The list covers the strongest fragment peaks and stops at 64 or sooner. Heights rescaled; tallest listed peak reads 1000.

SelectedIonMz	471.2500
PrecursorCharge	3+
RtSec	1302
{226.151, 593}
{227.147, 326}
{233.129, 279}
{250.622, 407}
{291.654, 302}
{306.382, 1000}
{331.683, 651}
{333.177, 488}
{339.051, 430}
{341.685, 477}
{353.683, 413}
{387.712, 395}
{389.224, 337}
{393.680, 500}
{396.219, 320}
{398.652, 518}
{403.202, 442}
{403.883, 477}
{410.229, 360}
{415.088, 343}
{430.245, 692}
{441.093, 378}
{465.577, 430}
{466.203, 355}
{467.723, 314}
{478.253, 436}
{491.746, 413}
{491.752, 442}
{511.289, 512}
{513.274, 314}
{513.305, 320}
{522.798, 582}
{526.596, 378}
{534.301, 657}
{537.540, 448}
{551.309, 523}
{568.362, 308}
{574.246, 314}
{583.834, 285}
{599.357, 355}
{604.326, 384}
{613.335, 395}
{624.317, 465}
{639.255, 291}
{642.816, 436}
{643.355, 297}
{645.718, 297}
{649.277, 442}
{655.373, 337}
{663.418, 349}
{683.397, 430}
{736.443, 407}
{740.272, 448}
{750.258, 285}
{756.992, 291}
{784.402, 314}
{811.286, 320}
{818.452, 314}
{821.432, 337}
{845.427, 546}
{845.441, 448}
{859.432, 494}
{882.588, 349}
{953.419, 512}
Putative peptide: HPSRMPIYPKW
Estimated confidence: strong
Could also be: nothing close
Mods: none
Molecular formula: C67H98N18O14S
Protein match: Bile salt-activated lipase (Cel, Q64285)
Taxon: Mus musculus
Fragment matches: y3 (430.245), b8++ (491.752), b4 (478.253), precursor-NH3+++ (465.577), b6++ (353.683), b10++ (604.326)

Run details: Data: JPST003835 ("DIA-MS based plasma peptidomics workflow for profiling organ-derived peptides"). This sample is of Mus musculus origin. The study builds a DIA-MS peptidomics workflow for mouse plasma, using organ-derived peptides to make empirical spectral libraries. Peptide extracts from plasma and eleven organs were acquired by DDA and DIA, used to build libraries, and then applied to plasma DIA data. Sample details: material: pancreas; extract: endogenous peptide extract. There was no protease digestion in this experiment. Measurements were performed with timsTOF HT as the instrument.